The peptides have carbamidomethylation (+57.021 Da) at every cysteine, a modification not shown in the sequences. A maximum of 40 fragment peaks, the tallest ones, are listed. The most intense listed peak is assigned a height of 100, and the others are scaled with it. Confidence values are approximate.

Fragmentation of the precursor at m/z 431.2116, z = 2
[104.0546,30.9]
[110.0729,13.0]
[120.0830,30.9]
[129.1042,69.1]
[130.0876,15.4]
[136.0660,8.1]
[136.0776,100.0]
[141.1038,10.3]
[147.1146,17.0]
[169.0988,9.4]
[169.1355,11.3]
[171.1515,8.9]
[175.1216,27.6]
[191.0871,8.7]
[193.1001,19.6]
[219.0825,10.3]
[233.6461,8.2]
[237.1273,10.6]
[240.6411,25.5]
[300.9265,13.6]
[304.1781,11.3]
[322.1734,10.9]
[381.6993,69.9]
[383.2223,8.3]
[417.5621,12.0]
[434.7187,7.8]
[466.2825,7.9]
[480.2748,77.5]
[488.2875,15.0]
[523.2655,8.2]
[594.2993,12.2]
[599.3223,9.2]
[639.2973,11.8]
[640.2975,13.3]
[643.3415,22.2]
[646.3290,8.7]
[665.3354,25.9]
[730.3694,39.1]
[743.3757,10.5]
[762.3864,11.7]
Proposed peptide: MSYPHAR
Certainty: 0.98
Lower-ranked matches: nothing close
Modified residues: none
Matched intensity: 44%
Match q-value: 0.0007
Protein: Uncharacterized protein (RAK27_16200, A0AAW9K6F8)
Location: 88-94
Organism: Carnobacterium maltaromaticum
Matched peaks: 104.0546: Imm-M, 110.0729: Imm-H, 136.0776: Imm-Y, 175.1216: y(1), 191.0871: a(2), 219.0825: b(2), 240.6411: y(4)^2+, 322.1734: y(5)^2+, 383.2223: y(3), 480.2748: y(4), 643.3415: y(5), 730.3694: y(6)

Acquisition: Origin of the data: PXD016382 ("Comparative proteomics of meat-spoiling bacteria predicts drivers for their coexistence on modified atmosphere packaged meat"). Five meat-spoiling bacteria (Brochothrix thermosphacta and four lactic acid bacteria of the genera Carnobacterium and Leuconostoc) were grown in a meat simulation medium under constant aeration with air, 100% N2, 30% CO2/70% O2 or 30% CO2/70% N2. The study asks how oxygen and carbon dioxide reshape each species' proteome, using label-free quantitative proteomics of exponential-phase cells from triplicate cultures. Sample conditions: material: bacterial cells; medium: meat simulation medium; time: exponential growth phase. Digestion of the proteins employed trypsin. Precursors were fragmented using HCD; instrument: Q Exactive HF-X.